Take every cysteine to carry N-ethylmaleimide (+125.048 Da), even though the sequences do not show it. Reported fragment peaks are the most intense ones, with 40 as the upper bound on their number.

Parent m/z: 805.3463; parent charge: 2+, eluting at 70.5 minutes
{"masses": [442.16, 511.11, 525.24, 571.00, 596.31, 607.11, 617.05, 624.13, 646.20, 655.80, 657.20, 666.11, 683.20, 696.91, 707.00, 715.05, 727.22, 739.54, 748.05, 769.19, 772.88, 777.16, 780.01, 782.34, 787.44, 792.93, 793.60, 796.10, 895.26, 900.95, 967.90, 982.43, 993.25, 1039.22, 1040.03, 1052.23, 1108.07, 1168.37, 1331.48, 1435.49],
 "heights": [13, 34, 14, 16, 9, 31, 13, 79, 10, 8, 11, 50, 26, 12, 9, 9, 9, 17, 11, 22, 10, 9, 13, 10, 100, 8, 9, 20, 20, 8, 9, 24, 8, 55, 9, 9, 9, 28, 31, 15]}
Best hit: MFYEGSDYDDVLR (very high)
Calculated mass: 1608.6766 Da | Mass error: +0.9 ppm | Intensity explained: 46% | Bonds covered: 9 of 12
Fragment ions:
* 442.16 = b3
* 511.11 = y9-H2O(2+)
* 571.00 = b4
* 617.05 = y5
* 666.11 = y11(2+)
* 715.05 = b6
* 780.01 = y6
* 796.10 = precursor-H2O(2+)
* 895.26 = y7
* 982.43 = y8
* 993.25 = b8
* 1039.22 = y9
* 1040.03 = y9 13C
* 1108.07 = b9
* 1168.37 = y10
* 1331.48 = y11
* 1435.49 = b12

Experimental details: Proteins were proteolysed with trypsin. Instrument = Orbitrap Fusion Lumos; fragmentation = CID. Fragment tolerance: 0.5 m/z.